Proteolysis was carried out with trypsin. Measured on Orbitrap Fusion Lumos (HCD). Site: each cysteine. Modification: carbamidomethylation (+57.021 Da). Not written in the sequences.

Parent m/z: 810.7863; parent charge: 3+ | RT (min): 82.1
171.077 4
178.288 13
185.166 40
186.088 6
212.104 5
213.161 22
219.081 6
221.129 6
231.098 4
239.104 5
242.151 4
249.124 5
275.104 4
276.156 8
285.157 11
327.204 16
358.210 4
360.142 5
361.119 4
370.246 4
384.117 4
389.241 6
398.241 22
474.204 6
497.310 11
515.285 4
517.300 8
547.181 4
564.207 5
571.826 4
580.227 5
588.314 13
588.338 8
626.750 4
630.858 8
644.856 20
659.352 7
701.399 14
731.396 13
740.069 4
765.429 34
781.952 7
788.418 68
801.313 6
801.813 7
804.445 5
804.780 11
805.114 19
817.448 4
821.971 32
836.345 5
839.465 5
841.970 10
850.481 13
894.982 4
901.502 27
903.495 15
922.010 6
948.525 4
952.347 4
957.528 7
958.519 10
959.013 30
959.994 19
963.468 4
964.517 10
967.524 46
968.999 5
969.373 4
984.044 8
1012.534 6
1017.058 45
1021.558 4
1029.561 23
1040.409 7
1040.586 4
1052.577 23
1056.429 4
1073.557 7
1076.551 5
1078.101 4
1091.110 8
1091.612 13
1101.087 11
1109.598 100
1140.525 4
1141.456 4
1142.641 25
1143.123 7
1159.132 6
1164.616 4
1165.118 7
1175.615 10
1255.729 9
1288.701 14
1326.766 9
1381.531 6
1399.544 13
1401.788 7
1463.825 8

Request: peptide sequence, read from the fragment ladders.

The precursor's neutral mass is 2429.337 Da, given m/z 810.7863 and charge 3+.

y ladder, starting at 19.018 for water plus a proton, read from the C-terminus:
y2 276.156: +257.138 = a gap consistent with E + K, or R + T
y3 389.241: +113.085 = L/I
y4 517.300: +128.059 = Q
y5 588.338: +71.038 = A
y6 731.396: +143.058 = E(+14.02)
y7 788.418: +57.022 = G
y8 901.502: +113.084 = L/I
y9 1029.561: +128.059 = Q
y10 1142.641: +113.080 = L/I
y11 1255.729: +113.088 = L/I
y12 1326.766: +71.037 = A
y13 1463.825: +137.059 = H
From the last y ion to the intact peptide (MH+): 966.52 = residues left unassigned

b fragments, read from the N-terminus, starting with one proton (1.007):
b2 213.161: +212.154 = a gap consistent with L/I + V
b3 327.204: +114.043 = N
b4 398.241: +71.037 = A
b5 497.310: +99.069 = V
b? 967.524: +470.214 = residues left unassigned
b? 1175.615: +208.091 = a gap consistent with A + H
b? 1288.701: +113.086 = L/I
b? 1401.788: +113.087 = L/I

Partial sequence: (212.154 Da)NAV(470.214 Da)HALLQLGE(me)AQL(257.138 Da). Each L may be isoleucine.

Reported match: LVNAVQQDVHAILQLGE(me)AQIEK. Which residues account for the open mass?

LV accounts for the 212.154 gap (calc. 212.152).
QQDV accounts for the 470.214 gap (calc. 470.213).
EK accounts for the 257.138 gap (calc. 257.138).
Whole peptide: calculated 2429.328 Da, measured 2429.337.

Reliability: 90%
Ions assigned: 185.17 [a2], 186.09 [internal-NA], 213.16 [b2], 242.15 [internal-LQ], 276.16 [y2], 285.16 [internal-VNA], 327.20 [b3], 370.25 [a4], 389.24 [y3], 398.24 [b4], 497.31 [b5], 515.29 [y9^2], 517.30 [y4], 571.83 [y10^2], 588.31 [b11^2], 588.34 [y5], 644.86 [b12^2], 701.40 [b13^2], 731.40 [y6], 740.07 [y20^3], 765.43 [b14^2], 781.95 [y14^2], 788.42 [y7], 804.78 [p-18^3], 805.11 [p-17^3], 821.97 [b15^2], 839.47 [y15^2], 841.97 [b16-17^2], 850.48 [b16^2], 894.98 [y16-17^2], 901.50 [y8], 903.50 [y16^2], 922.01 [b17^2], 948.53 [b18-18^2], 957.53 [b18^2], 958.52 [y17-18^2], 959.01 [y17-17^2], 967.52 [b9], 1012.53 [y9-17], 1017.06 [y18^2], 1021.56 [b19^2], 1029.56 [y9], 1052.58 [y19^2], 1078.10 [b20^2], 1101.09 [y20-17^2], 1109.60 [y20^2], 1142.64 [y10], 1159.13 [y21^2], 1175.62 [b11], 1255.73 [y11], 1288.70 [b12], 1326.77 [y12], 1401.79 [b13], 1463.83 [y13]